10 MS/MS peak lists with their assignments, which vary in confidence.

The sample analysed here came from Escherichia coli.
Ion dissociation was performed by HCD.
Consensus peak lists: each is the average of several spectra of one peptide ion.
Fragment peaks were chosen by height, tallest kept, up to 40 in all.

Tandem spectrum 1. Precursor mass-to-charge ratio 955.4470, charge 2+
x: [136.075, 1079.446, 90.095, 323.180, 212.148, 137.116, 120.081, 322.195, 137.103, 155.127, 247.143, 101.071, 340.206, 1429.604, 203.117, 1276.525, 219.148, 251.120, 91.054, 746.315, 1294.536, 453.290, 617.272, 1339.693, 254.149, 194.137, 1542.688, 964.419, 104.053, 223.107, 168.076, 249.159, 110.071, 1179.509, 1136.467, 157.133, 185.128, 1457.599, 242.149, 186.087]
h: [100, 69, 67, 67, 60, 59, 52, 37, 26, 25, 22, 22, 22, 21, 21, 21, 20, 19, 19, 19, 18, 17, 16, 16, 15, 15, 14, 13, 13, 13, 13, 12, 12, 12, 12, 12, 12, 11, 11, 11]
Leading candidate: FMGR(+10)DEFADGASYLQGK(+8)
Match confidence: 0.99
Mods: a heavy SILAC label on R4 and a heavy SILAC label on K17; Protein match: Ketol-acid reductoisomerase (NADP(+)) (ilvC, P05793); Organism: Escherichia coli
Peak assignments:
y1 +K(+8)	155.13
y2 +G	212.15
y3 +Q	340.21
y4 +L	453.29
b5	617.27
b6 +E	746.32
b8 +FA	964.42
b9 +D	1079.45
b10 +G	1136.47
b12 +AS	1294.54
b13 +Y	1457.60
y1-H2O	137.12
y2-H2O	194.14
y3-H2O	322.20
y3-NH3	323.18
b12-H2O	1276.53
a2	251.12
a13	1429.60
int QG	186.09
int LQ	242.15
Imm-Q	101.07
Imm-M	104.05
Imm-F	120.08
Imm-Y	136.08

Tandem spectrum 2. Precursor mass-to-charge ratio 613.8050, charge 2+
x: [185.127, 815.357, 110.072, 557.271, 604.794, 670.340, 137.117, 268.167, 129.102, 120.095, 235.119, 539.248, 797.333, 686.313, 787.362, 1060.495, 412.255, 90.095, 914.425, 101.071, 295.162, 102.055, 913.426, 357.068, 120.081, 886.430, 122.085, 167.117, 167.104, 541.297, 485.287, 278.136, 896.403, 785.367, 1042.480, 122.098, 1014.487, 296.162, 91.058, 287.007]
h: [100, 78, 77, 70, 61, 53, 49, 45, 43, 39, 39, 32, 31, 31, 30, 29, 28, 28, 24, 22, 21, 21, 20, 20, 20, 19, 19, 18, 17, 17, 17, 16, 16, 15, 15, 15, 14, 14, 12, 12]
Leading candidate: R(+10)FQDEEVQR(+10)
Match confidence: 0.99
Mods: a heavy SILAC label on R1 and a heavy SILAC label on R9; Protein match: Chaperone protein DnaK (dnaK, P0A6Y8); Organism: Escherichia coli
Peak assignments:
y1 +R(+10)	185.13
y3 +VQ	412.26
y4 +E	541.30
y5 +E	670.34
y6 +D	785.37
y7 +Q	913.43
y8 +F	1060.50
b4	557.27
b5 +E	686.31
b6 +E	815.36
b7 +V	914.43
b8 +Q	1042.48
y1-H2O	167.12
y2-NH3	296.16
a6	787.36
a7	886.43
a8	1014.49
prec-H2O(2+)	604.79
Imm-Q	101.07
Imm-E	102.06
Imm-F	120.08

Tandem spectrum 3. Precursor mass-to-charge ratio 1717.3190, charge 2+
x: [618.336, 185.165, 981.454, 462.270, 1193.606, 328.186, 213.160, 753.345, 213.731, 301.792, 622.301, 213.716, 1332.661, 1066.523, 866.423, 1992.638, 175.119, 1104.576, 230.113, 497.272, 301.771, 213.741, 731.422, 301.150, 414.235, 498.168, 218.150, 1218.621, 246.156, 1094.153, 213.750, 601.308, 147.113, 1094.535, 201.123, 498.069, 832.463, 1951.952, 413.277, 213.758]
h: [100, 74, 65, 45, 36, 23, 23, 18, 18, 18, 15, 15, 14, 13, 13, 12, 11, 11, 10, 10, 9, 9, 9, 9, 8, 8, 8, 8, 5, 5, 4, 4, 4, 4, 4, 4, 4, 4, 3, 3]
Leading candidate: AAPSYEELSNSQELLET(ph)GIKVIDLMC(cam)PFAK
Match confidence: 0.60
Competing matches: AAPS(ph)YEELSNSQELLETGIKVIDLMC(cam)PFAK (0.10); AAPSYEELSNS(ph)QELLETGIKVIDLMC(cam)PFAK (0.05); AAPSY(ph)EELSNSQELLETGIKVIDLMC(cam)PFAK (0.05)
Localization is not certain.
Protein match: ATP synthase subunit beta (atpD, P0ABB4); Organism: Escherichia coli
Peak assignments for the first candidate:
y1 +K	147.11
y2 +A	218.15
y4 +PF	462.27
y5 +C(cam)	622.30
y6 +M	753.35
y7 +L	866.42
y8 +D	981.45
y9 +I	1094.54
y10 +V	1193.61
y2-NH3	201.12
int VID	328.19

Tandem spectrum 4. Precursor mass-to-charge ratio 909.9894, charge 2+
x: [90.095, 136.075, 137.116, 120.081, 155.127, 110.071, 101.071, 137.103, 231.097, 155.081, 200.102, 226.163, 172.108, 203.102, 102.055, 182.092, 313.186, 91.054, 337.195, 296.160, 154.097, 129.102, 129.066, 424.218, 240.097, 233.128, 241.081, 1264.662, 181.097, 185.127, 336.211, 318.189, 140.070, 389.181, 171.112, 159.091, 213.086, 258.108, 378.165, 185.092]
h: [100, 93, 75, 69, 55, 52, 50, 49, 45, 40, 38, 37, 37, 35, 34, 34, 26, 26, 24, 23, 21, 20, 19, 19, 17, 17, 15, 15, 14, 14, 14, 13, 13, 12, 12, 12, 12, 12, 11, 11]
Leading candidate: QALELPR(+10)ELFEEQAK(+8)
Match confidence: 0.90
Mods: a heavy SILAC label on R7 and a heavy SILAC label on K15; Protein match: Trigger factor (tig, P0A850); Organism: Escherichia coli
Peak assignments:
y1 +K(+8)	155.13
y2 +A	226.16
y10	1264.66
b2 +QA	200.10
b3 +L	313.19
y1-H2O	137.12
y3-H2O	336.21
y3-NH3	337.20
b2-H2O	182.09
b3-NH3	296.16
b4-H2O	424.22
a1	101.07
a2	172.11
Imm-E	102.06
Imm-F	120.08

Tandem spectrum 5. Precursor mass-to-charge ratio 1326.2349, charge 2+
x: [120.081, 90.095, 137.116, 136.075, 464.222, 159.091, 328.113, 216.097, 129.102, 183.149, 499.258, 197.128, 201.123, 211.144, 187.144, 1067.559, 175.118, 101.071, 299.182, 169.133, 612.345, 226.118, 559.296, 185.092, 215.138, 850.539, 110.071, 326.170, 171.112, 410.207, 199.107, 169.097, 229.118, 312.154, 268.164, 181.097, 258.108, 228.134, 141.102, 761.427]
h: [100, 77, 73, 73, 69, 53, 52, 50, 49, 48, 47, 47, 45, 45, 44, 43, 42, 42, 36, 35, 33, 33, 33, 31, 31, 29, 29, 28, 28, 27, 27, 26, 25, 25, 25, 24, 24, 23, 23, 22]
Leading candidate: ALPDDK(+8)LQLIVAIADPTAWIAEGSK(+8)
Match confidence: 0.60
Peak assignments:
y3 +GSK(+8)	299.18
y5 +AE	499.26
y6 +I	612.35
y10	1067.56
b7	761.43
y1-H2O	137.12
y4-H2O	410.21
Imm-Q	101.07
Imm-W	159.09

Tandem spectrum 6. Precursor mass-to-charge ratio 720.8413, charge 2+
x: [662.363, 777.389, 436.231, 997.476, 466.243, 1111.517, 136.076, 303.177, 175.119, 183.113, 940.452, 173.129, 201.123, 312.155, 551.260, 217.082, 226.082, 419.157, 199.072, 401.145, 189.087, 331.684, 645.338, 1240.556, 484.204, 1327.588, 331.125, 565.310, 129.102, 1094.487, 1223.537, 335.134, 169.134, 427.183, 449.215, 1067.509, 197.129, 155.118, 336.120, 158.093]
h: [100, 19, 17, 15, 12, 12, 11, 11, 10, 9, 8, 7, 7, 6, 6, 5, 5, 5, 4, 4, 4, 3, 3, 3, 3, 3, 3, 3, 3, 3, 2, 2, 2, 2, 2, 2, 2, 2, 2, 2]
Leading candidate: LSENGYDPVYGAR
Match confidence: 0.99
Mods: none; Protein match: Chaperone protein ClpB (clpB, P63284); Organism: Escherichia coli
Peak assignments:
y1 +R	175.12
y3 +GA	303.18
y4 +Y	466.24
y5 +V	565.31
y6 +P	662.36
y6(2+)	331.68
y7 +D	777.39
y8 +Y	940.45
y9 +G	997.48
y10 +N	1111.52
y11 +E	1240.56
y12 +S	1327.59
b2 +LS	201.12
y1-NH3	158.09
y4-NH3	449.22
y6-NH3	645.34
y10-NH3	1094.49
y11-NH3	1223.54
b2-H2O	183.11
b3-H2O	312.16
b4-NH3	427.18
b5-NH3	484.20
a2	173.13
int PV-CO	169.13
int SE-CO	189.09
int PV	197.13
int SE-H2O	199.07
int SE	217.08
int SEN	331.13
int NGY	335.13
int GYD	336.12
Imm-Y	136.08

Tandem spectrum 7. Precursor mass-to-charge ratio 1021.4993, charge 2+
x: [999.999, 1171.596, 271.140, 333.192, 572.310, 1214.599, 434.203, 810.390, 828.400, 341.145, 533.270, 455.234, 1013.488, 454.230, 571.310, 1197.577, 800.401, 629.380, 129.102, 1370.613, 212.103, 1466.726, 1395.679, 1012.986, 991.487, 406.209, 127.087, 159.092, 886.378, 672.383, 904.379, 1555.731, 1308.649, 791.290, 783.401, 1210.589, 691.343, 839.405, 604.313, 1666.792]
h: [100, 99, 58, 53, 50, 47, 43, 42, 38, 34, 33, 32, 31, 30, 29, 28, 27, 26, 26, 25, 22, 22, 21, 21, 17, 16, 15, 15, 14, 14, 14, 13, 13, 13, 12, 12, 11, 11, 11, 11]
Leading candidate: AAQYVASHPGEVC(cam)PAK(carb)WK
Match confidence: 0.99
Mods: carbamidomethylation on C13 and carbamylation on K16; Protein match: Alkyl hydroperoxide reductase C (ahpC, P0AE08); Organism: Escherichia coli
Peak assignments:
y2 +WK	333.19
y5 +PAK(carb)	672.38
y10	1214.60
b3 +AAQ	271.14
b4 +Y	434.20
b5 +V	533.27
b6 +A	604.31
b7 +S	691.34
b8 +H	828.40
b12	1210.59
b13 +C(cam)	1370.61
y1-H2O	129.10
y10-NH3	1197.58
b8-H2O	810.39
a4	406.21
a8	800.40
prec-NH3(2+)	1012.99
Imm-W	159.09
prec-NH3(2+) 13C	1013.49

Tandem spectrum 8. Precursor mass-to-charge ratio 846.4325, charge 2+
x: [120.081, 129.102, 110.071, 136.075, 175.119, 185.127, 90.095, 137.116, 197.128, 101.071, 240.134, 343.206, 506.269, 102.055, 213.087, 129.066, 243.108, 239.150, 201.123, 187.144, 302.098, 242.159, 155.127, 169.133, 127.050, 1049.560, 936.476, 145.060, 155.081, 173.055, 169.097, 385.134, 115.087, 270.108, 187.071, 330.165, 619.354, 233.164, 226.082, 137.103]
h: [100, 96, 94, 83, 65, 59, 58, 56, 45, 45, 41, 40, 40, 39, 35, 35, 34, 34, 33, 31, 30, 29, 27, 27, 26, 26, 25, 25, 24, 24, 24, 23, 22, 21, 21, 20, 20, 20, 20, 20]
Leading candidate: AGNGETILTSELYTSK(+8)
Match confidence: 0.99
Mods: a heavy SILAC label on K16; Protein match: UPF0339 protein YegP (yegP, P76402); Organism: Escherichia coli
Peak assignments:
y1 +K(+8)	155.13
y2 +S	242.16
y3 +T	343.21
y4 +Y	506.27
y5 +L	619.35
y8 +TSE	936.48
y9 +L	1049.56
b2 +AG	129.07
b3 +N	243.11
y1-H2O	137.12
b3-NH3	226.08
a2	101.07
int SEL	330.17
Imm-E	102.06
Imm-Y	136.08

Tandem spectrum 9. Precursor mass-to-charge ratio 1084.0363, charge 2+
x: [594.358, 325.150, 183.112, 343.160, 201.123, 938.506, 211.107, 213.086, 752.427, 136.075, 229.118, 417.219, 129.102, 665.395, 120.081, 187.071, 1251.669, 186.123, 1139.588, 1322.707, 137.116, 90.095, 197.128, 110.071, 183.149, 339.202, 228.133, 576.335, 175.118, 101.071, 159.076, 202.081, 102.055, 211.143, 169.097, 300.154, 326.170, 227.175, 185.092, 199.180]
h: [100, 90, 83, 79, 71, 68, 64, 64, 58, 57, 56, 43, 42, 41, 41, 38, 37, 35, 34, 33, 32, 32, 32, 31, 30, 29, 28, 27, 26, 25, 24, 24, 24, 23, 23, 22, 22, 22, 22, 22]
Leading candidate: DALNSGDTAALAEWSAPIQAR(+10)
Match confidence: 0.90
Mods: a heavy SILAC label on R21; Protein match: 5-methyltetrahydropteroyltriglutamate--homocysteine methyltransferase (metE, P25665); Organism: Escherichia coli
Peak assignments:
y5	594.36
y6 +A	665.40
y7 +S	752.43
y8 +W	938.51
y11 +LAE	1251.67
y12 +A	1322.71
b2 +DA	187.07
b3 +L	300.15
a2	159.08
int PIQ	339.20
Imm-Q	101.07
Imm-E	102.06

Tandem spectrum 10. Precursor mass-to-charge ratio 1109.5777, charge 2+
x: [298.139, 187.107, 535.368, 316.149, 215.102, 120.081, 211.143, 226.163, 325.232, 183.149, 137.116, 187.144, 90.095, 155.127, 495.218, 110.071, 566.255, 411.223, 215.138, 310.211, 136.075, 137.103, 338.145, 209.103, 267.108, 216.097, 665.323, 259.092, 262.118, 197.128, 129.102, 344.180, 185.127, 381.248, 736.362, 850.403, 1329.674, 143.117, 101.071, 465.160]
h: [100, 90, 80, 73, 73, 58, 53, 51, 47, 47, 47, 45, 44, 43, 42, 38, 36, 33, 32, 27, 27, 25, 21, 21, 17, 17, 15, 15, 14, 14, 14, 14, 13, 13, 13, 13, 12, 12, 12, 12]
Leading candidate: DVTIEEFNAVAHELDPIVAK(+8)
Match confidence: 0.90
Mods: a heavy SILAC label on K20; Protein match: Galactokinase (galK, P0A6T3); Organism: Escherichia coli
Peak assignments:
y1 +K(+8)	155.13
y2 +A	226.16
y3 +V	325.23
y5 +PI	535.37
b2 +DV	215.10
b3 +T	316.15
y1-H2O	137.12
b3-H2O	298.14
b4-H2O	411.22
a2	187.11
int PI-CO	183.15
int TI-CO	187.14
int TI-H2O	197.13
int AH	209.10
int PI	211.14
int TI	215.14
int EE	259.09
int FN	262.12
int HE	267.11
int PIV	310.21
int AHE	338.15
int TIE	344.18
int PIVA	381.25
int HELD	495.22
Imm-H	110.07
Imm-F	120.08